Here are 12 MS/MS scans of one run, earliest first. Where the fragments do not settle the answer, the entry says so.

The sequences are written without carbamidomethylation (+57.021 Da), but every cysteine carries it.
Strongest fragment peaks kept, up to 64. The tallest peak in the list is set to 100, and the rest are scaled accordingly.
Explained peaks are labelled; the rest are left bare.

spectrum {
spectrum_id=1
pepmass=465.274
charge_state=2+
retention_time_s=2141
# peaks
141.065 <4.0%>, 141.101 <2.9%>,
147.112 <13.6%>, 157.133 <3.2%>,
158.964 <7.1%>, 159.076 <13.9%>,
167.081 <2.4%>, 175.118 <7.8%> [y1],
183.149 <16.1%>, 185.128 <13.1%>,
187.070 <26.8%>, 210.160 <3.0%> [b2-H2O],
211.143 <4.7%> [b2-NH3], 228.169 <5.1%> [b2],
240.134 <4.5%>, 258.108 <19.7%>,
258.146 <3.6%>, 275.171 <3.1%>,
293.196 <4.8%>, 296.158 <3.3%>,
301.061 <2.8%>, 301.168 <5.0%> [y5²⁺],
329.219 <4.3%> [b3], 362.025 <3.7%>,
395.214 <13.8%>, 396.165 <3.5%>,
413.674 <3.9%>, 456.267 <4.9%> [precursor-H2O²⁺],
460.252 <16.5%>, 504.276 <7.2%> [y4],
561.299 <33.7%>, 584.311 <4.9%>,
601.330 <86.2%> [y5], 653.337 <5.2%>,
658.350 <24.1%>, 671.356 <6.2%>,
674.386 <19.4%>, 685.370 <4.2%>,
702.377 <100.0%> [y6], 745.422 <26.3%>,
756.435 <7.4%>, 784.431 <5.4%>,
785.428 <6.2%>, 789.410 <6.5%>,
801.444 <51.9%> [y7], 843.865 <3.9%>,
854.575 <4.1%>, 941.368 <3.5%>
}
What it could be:
- KVTPISER, 99%
PTMs: none | Calculated mass: 928.5342 Da

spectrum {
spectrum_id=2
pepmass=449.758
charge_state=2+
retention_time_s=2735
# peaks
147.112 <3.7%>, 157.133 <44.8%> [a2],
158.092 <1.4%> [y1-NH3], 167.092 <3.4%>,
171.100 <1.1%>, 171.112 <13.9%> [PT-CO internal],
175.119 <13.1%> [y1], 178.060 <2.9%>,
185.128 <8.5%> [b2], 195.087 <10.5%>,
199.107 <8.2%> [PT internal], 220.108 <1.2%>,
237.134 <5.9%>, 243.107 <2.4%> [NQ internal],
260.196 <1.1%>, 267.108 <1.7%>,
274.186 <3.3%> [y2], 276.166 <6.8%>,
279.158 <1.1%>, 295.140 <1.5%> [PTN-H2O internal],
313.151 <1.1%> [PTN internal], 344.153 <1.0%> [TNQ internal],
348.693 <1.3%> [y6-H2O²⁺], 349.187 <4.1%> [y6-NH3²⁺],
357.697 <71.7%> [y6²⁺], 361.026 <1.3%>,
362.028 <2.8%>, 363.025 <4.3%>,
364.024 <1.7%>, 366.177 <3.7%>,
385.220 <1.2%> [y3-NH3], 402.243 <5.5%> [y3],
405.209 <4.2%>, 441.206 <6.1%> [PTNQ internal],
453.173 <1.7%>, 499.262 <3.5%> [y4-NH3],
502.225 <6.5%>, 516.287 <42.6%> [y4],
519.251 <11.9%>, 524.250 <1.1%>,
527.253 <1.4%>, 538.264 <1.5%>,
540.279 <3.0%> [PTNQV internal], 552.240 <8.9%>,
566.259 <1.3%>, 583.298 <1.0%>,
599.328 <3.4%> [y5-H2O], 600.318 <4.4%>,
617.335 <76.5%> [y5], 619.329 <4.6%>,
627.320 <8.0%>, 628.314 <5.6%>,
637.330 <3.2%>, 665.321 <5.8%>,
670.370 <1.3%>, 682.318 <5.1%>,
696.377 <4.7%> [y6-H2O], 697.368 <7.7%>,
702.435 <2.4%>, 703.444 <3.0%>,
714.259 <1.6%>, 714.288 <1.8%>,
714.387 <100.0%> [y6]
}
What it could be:
- ALPTNQVR, 99%
PTMs: none | Calculated mass: 897.5032 Da

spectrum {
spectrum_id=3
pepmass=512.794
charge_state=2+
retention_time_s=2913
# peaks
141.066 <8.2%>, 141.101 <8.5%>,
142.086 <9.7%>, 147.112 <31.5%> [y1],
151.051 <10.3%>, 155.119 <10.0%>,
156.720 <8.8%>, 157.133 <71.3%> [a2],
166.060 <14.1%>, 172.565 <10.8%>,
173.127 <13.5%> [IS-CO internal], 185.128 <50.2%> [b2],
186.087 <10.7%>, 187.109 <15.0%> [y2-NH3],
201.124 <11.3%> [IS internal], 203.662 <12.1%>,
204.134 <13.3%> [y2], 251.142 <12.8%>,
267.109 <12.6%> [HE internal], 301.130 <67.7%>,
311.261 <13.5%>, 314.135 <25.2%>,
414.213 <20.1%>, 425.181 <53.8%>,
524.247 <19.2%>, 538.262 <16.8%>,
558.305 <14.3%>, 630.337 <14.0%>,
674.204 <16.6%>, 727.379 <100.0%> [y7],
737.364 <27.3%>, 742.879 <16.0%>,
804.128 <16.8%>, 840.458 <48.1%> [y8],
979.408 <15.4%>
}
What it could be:
- ALISAHEVGK, 90%
PTMs: none | Calculated mass: 1023.5713 Da

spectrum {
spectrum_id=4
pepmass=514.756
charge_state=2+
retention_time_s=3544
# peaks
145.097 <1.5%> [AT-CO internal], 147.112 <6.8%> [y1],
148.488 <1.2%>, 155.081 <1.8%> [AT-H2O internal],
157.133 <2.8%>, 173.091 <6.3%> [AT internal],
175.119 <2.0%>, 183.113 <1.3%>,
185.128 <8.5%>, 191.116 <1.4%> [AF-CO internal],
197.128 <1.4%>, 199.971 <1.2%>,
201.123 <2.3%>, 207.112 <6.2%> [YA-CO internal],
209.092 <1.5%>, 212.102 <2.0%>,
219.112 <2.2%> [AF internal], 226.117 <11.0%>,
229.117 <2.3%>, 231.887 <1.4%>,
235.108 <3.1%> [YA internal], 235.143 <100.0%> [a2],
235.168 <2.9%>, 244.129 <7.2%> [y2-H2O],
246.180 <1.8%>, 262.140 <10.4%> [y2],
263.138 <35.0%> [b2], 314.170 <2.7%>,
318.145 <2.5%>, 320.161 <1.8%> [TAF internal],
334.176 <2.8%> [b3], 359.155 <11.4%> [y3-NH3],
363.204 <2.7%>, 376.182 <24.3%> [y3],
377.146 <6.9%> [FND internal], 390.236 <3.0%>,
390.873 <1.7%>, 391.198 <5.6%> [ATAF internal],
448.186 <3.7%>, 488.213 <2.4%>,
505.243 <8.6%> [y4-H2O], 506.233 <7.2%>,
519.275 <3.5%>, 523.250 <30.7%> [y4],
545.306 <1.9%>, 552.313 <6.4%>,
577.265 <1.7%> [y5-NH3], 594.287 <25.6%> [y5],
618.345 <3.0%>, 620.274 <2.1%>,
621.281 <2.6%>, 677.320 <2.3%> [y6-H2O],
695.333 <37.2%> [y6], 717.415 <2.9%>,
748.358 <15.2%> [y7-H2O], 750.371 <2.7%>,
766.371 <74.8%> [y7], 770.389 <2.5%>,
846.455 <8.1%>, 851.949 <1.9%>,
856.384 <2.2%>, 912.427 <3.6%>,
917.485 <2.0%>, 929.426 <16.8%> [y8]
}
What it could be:
- VYATAFNDK, 99%
PTMs: none | Calculated mass: 1027.4975 Da

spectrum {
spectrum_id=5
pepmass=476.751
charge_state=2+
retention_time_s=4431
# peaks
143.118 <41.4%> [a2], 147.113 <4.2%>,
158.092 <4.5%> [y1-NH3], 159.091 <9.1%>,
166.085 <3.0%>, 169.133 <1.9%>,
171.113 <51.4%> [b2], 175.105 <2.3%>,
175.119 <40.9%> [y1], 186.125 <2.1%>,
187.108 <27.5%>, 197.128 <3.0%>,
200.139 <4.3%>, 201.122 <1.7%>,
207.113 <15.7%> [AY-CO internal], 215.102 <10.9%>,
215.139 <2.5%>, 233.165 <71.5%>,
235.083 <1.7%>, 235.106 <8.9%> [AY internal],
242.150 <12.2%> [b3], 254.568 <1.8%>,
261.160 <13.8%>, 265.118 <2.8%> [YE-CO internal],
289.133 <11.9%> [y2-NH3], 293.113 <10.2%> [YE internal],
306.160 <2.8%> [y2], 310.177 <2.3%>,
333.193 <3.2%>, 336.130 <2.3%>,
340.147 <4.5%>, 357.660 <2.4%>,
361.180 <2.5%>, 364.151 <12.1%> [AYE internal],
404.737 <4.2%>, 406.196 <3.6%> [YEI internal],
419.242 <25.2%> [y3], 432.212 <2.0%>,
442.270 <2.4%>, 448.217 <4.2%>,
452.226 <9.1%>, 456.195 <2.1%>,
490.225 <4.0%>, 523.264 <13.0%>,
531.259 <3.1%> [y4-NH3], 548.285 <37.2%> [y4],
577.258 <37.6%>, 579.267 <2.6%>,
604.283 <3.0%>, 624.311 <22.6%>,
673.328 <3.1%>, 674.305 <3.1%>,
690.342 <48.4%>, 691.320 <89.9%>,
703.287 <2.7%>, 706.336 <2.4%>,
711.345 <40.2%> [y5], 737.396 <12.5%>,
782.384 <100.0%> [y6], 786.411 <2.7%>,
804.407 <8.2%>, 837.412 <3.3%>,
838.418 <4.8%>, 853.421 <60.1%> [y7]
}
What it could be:
- VAAYEIMR, 99%
PTMs: none | Calculated mass: 951.4848 Da

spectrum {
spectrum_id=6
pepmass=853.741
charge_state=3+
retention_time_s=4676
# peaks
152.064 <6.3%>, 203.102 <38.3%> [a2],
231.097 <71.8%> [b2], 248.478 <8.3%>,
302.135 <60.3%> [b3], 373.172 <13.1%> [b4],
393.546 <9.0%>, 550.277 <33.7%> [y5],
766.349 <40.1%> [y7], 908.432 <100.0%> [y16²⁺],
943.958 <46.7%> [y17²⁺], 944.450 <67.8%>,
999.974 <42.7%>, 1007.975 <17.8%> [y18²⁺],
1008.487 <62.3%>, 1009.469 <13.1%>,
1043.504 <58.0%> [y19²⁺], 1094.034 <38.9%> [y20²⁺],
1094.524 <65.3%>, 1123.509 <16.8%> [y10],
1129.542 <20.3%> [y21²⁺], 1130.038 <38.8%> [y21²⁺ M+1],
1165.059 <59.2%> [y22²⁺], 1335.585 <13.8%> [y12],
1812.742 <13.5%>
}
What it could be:
- TEAATAQAPVRQPDIEDSEGFNGR, 90%
PTMs: none | Calculated mass: 2558.1997 Da

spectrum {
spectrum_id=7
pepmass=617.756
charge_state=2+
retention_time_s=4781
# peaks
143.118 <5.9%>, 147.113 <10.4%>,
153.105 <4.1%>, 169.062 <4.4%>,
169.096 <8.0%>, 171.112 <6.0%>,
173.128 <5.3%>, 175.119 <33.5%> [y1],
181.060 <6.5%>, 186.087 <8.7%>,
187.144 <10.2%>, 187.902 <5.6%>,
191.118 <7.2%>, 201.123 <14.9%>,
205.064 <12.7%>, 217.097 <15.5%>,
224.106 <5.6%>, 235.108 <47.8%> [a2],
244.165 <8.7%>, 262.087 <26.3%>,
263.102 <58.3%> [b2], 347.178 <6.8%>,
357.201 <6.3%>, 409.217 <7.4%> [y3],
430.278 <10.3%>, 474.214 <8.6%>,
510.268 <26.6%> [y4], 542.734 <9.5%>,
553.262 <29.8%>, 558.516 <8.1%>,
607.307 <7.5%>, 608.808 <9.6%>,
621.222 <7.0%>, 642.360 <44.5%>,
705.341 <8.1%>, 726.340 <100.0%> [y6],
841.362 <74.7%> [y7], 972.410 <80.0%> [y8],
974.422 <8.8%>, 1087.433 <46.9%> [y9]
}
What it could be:
- FDMDSETAYR, 99%
PTMs: none | Calculated mass: 1233.4972 Da

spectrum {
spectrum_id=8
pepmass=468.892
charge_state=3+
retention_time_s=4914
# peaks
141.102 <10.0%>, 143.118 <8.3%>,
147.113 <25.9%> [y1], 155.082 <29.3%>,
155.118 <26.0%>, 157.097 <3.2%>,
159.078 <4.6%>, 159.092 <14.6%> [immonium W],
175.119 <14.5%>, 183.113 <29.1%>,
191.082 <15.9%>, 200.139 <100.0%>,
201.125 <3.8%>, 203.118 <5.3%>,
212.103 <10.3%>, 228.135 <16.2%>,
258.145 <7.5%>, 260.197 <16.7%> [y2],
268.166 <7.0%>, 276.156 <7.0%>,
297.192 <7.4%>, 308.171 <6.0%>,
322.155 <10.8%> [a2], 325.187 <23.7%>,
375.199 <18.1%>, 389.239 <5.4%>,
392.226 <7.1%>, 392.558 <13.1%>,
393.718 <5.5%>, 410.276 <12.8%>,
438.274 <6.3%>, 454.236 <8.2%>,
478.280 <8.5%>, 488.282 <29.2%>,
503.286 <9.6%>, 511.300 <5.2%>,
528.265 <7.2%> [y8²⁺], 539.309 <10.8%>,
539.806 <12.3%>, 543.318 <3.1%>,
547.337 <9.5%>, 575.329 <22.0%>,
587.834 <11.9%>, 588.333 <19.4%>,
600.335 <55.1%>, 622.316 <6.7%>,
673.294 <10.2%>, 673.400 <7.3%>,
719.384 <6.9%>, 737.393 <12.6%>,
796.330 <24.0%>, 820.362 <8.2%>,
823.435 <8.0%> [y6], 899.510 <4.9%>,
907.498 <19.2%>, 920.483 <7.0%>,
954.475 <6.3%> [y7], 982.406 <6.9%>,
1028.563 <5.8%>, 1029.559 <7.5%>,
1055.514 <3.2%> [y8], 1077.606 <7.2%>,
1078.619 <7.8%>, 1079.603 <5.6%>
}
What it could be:
- YWTMYREDLK, 90%
PTMs: none | Calculated mass: 1403.6544 Da
Probable second peptide in the scan: NLPGIGLHPNLEK, charge 3, m/z 467.93; its peaks: b2 228.14, y2 276.16, b3 325.19, y3 389.24, y4 503.29, y5 600.34, y6 737.39, b9 899.51, y8 907.50, y10 1077.61

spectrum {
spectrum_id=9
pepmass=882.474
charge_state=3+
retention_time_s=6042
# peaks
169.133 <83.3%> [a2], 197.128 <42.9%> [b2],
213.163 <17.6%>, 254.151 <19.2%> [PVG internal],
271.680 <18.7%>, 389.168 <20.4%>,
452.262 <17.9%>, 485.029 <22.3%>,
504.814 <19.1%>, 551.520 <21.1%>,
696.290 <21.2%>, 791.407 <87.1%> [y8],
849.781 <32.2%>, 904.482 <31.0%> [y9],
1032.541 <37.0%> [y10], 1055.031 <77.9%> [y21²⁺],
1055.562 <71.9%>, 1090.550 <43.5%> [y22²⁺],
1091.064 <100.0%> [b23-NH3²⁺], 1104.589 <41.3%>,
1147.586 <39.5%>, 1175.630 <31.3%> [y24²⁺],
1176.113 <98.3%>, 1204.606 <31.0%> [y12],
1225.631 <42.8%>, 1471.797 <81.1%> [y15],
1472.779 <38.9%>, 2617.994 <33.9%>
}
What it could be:
- VPVGLANVSEAHGPITAQLTGQGSSVR, 90%
PTMs: none | Calculated mass: 2644.3933 Da

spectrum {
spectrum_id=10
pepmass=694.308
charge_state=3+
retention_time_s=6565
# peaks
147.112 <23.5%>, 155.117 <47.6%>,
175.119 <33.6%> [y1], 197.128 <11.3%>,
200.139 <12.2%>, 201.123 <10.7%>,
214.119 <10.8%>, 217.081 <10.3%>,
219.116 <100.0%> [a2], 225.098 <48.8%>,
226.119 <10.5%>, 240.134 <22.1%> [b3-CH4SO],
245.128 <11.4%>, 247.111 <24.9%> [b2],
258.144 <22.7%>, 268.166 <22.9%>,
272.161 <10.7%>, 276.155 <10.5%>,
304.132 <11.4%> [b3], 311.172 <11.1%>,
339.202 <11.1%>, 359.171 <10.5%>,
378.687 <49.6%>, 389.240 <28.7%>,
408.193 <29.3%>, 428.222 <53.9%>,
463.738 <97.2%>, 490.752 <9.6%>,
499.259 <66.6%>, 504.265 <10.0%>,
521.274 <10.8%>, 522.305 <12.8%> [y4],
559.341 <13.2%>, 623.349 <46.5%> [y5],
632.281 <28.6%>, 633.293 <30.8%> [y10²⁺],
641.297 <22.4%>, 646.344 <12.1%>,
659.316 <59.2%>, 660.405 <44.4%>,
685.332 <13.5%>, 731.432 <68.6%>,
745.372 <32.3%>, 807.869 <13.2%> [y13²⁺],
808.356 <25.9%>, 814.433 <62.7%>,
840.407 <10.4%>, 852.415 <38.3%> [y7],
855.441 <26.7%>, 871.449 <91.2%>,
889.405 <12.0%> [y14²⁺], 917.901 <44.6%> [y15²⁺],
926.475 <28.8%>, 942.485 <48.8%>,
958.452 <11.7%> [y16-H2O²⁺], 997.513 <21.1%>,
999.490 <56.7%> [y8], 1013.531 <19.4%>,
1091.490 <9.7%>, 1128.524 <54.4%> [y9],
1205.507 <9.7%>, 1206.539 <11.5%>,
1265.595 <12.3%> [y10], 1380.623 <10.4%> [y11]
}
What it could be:
- M[+15.9949]VGYSFDHEFNDTFTVR, 99%
PTMs: oxidation on M1 | Calculated mass: 2079.8996 Da
Probable second peptide in the scan: SHPFYISGSDNFATAVIEK, charge 3, m/z 695.01; its peaks: y1 147.11, b2 225.10, y2 276.16, y3 389.24, y5 559.34, b5 632.28, y7 731.43, b6 745.37

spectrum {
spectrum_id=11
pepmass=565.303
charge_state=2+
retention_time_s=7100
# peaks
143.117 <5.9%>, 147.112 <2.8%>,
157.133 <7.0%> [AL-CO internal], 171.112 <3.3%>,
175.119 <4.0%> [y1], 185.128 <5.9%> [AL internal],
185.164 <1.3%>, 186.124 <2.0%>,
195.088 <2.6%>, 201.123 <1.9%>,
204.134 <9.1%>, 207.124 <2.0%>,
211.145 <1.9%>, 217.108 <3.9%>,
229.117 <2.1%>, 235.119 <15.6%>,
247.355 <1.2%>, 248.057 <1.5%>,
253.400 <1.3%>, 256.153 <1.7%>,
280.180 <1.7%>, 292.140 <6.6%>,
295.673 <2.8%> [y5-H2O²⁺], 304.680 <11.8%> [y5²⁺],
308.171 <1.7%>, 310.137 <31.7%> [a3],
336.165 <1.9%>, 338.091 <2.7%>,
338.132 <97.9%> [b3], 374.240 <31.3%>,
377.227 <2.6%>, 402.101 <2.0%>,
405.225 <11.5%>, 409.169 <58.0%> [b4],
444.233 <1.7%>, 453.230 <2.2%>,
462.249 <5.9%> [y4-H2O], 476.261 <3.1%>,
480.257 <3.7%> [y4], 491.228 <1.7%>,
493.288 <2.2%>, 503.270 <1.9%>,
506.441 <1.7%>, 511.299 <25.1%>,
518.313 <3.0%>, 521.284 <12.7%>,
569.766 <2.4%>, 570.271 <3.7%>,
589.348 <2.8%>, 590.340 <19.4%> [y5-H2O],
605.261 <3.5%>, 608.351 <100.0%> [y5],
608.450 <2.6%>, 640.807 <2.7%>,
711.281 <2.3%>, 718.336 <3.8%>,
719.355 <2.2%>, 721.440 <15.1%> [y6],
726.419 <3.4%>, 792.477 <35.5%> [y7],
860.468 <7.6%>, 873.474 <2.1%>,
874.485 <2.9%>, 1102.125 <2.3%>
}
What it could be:
- YSSALKSAFR, 90%
PTMs: none | Calculated mass: 1128.5928 Da

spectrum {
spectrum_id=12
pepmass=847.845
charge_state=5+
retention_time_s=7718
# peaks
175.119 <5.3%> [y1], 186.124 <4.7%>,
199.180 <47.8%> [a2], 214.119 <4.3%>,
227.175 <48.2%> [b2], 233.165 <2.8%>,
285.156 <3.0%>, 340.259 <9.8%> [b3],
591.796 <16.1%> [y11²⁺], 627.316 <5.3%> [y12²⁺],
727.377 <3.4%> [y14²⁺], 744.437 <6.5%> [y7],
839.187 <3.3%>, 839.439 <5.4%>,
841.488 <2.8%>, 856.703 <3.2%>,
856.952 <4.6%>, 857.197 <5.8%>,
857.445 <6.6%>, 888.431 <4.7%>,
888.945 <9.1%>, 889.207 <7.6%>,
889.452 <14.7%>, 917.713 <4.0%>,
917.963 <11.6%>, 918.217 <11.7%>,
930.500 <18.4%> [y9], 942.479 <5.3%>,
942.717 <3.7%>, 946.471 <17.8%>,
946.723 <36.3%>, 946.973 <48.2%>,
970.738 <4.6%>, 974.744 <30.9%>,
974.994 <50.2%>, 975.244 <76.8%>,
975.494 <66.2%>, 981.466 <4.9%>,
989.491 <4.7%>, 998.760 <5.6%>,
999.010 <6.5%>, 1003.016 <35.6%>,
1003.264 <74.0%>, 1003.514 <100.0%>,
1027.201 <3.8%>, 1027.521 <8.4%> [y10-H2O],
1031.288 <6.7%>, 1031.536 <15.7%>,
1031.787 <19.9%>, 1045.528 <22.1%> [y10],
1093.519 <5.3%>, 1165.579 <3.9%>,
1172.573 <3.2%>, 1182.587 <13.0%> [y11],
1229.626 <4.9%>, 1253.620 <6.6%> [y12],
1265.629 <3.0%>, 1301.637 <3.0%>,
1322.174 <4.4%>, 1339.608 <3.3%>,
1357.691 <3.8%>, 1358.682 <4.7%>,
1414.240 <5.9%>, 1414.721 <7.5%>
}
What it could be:
- ILIIDDEAPIRDVLSASLRDEGYQVSLAHDGESGIQAIR, 60%

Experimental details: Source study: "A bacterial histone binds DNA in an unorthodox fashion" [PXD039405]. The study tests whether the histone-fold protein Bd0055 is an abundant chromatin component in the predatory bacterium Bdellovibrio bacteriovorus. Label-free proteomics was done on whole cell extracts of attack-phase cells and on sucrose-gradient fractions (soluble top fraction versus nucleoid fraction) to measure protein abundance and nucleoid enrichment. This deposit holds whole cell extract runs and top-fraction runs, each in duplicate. The sample: organism: Bdellovibrio bacteriovorus; material: cells; extract: whole cell extract; method: Q Exactive, HCD, 120 min gradient. Protease for the digest: trypsin. The method of fragmentation was HCD.